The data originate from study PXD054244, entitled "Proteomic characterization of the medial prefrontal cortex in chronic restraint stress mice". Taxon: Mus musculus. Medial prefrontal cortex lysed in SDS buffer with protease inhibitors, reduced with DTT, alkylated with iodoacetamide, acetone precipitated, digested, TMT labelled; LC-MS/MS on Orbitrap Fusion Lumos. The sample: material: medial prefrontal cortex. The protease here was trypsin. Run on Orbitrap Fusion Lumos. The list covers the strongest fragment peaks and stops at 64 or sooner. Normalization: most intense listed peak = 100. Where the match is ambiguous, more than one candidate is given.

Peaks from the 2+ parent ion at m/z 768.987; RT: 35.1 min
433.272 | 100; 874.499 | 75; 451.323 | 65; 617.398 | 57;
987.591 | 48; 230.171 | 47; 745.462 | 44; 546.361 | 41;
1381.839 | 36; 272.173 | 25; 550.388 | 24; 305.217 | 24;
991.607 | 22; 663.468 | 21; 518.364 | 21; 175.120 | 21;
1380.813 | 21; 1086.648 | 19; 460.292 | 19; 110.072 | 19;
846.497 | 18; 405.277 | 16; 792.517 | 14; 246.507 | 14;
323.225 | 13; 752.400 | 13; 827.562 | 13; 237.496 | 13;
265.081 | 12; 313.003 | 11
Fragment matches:
ion	m/z
b(1)+	433.272
b(5)+	874.499
y(1)+	451.323
b(3)+	617.398
b(6)+	987.591
b(4)+	745.462
b(2)+	546.361
y(2)+	550.388
whole tag	305.217
y(6)+	991.607
y(3)+	663.468
a(2)+	518.364
b(7)+	1086.648
a(1)+	405.277
y(4)+	792.517
Sequences that fit:
1. [+304.2071]-QIAQEIVK[+304.2071] - very high
Mods: a TMTpro tag on the N-terminus and a TMTpro tag on K8 | Calculated monoisotopic mass: 1535.9532 Da | Intensity explained: 67% | Backbone bonds with an ion: 7 of 7 | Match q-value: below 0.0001 | From protein: Kinase suppressor of Ras 2 (Ksr2, Q3UVC0) | Protein positions: 766-773 | Organism: Mus musculus | Observed mass: 1535.959 Da | Order not fixed by the main ion series: none